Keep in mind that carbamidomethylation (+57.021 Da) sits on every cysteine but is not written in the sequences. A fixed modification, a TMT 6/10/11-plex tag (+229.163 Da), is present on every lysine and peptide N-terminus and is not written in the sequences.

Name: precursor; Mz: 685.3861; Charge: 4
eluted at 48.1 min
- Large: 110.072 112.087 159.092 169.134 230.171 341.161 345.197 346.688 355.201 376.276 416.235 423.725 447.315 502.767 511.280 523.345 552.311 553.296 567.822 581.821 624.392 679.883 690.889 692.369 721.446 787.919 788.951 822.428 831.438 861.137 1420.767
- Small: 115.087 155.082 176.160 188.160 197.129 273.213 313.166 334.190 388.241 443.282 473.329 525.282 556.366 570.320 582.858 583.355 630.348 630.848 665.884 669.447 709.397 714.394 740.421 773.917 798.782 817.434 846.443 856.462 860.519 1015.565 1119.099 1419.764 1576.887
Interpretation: DAHRPGWLPVSESVTRPTFK [firm, 99%]
Modified residues: only the fixed ones
Elemental formula: C119[13C]8H198N32[15N]2O33
Share of listed intensity explained: 74%
Cleavages seen: 14 of 19
Measured neutral mass: 2737.515 Da
Stretches of unproven order: P5-W7, S11-E12, V14-R16
What each peak is: 110.072 = imm. H; 112.087 = imm. R-NH3; 155.082 = int. PG; 159.092 = imm. W; 169.134 = int. PV-CO; 197.129 = int. PV; 230.171 = intact tag; 341.161 = int. PGW; 345.197 = b1; 346.688 = b4-NH3++; 355.201 = b4++; 376.276 = y1; 388.241 = a2; 416.235 = b2; 423.725 = b6-NH3++; 523.345 = y2; 525.282 = b7++; 553.296 = b3; 581.821 = b8++; 582.858 = y8++; 583.355 = y8++ isotope; 624.392 = y3; 630.348 = b9++; 630.848 = b9++ isotope; 679.883 = b10++; 690.889 = y10++; 692.369 = b4-NH3; 709.397 = b4; 714.394 = b11-H2O++; 721.446 = y4; 740.421 = y11++; 787.919 = b12++; 788.951 = y12++; 798.782 = y19+++; 822.428 = b13-H2O++; 831.438 = b13++; 846.443 = b6-NH3; 860.519 = y5-NH3; 1015.565 = y16++; 1576.887 = y12

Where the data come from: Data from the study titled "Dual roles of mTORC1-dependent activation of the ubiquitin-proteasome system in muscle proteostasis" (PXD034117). organism=Mus musculus. The proteins were cleaved with trypsin. Instrument for these spectra: Q Exactive HF.